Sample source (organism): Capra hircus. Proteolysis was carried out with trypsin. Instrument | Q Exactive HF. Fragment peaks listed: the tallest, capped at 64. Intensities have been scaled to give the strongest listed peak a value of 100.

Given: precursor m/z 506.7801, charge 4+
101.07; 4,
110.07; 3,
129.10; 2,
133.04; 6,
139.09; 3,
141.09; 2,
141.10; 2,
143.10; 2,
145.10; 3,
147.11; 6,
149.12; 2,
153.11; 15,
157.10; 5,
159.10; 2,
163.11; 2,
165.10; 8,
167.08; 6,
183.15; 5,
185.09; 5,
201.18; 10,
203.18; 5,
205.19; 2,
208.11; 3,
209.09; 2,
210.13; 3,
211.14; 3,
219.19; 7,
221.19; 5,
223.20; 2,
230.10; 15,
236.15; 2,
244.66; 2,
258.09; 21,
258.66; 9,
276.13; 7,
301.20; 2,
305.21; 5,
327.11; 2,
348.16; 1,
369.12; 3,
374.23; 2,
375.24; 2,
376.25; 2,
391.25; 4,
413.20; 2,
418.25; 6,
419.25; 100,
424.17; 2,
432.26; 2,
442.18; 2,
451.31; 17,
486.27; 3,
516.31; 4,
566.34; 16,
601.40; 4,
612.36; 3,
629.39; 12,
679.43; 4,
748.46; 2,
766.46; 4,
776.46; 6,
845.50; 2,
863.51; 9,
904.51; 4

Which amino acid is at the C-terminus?
K, that is, lysine.

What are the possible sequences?
(+304.21)-NPLFQPC(+57.02)PSLDK(+304.21) - secure

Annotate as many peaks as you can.
101.07 imm(Q), 133.04 imm(C(cam)), 157.10 internal-PS-CO, 167.08 internal-PS-H2O, 183.15 internal-PL-CO, 185.09 internal-PS, 211.14 internal-PL, 230.10 internal-PC(+57.02)-CO, 258.09 internal-PC(+57.02), 276.13 internal-FQ, 305.21 whole tag, 391.25 a1, 413.20 internal-PSLD, 419.25 b1, 432.26 y5++, 442.18 internal-PC(+57.02)PS, 451.31 y1, 486.27 internal-PLFQ, 516.31 b2, 566.34 y2, 601.40 a3, 612.36 b3-NH3, 629.39 b3, 679.43 y3, 766.46 y4, 776.46 b4, 845.50 y5-H2O, 863.51 y5, 904.51 b5

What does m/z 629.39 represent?
The peak at m/z 629.39 belongs to b3, i.e. the first 3 residues (NPL), charge 1+.

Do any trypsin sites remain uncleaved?
No missed cleavages.

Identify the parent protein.
Hydroxyacyl-coenzyme A dehydrogenase, mitochondrial (A0A8C2PLV1), residues 284 to 295; it is shared, with other genes numbering 2.